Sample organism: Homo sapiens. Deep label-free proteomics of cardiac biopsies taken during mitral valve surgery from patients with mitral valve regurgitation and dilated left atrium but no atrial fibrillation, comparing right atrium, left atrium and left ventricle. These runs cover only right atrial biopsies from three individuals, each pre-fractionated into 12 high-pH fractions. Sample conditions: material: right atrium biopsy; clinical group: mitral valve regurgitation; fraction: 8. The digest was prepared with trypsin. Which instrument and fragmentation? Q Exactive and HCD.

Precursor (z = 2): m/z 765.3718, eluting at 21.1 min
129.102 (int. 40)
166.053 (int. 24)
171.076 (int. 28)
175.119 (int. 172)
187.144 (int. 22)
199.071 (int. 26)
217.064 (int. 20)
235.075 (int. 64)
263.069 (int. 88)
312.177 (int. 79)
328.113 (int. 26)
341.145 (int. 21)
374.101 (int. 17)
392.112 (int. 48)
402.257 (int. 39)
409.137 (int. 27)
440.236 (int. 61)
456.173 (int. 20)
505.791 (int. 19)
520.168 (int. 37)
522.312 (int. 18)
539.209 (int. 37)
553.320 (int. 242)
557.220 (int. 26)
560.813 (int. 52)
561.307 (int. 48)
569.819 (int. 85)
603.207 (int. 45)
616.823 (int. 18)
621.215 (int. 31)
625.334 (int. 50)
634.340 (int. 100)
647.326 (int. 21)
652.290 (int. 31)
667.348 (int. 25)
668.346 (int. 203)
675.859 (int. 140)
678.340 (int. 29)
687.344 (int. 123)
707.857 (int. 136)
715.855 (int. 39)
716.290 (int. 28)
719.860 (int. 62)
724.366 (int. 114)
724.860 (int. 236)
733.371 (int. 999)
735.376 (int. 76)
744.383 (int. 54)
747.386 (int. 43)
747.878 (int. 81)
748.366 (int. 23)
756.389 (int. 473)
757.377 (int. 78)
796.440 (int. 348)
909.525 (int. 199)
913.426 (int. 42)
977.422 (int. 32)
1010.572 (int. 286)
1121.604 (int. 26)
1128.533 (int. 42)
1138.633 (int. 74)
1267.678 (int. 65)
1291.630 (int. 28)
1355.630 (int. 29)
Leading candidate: N[+0.9840]M[+15.9949]EQTIKDLQHR [99%]
Elemental formula: C62H104N20O23S; Calculated mass: 1528.7304 Da; Cleavages seen: 11 of 11; Observed mass: 1528.729 Da; Order not shown by the fragments: none
Assigned peaks: 175.119 is y1 | 312.177 is y2 | 440.236 is y3 | 553.320 is y4 | 668.346 is y5 | 796.440 is y6 | 909.525 is y7 | 1010.572 is y8 | 505.791 is y8++ | 1138.633 is y9 | 569.819 is y9++ | 1267.678 is y10 | 634.340 is y10++ | 707.857 is y11++ | 263.069 is b2 | 392.112 is b3 | 520.168 is b4 | 621.215 is b5 | 977.422 is b8 | 1355.630 is b11 | 1121.604 is y9-NH3 | 560.813 is y9-H2O++ | 561.307 is y9-NH3++ | 625.334 is y10-H2O++ | 675.859 is y11-CH4SO++ | 199.071 is b2-CH4SO | 328.113 is b3-CH4SO | 374.101 is b3-H2O | 456.173 is b4-CH4SO | 557.220 is b5-CH4SO | 603.207 is b5-H2O | 716.290 is b6-H2O | 913.426 is b8-CH4SO | 1291.630 is b11-CH4SO | 235.075 is a2 | 733.371 is precursor-CH4SO++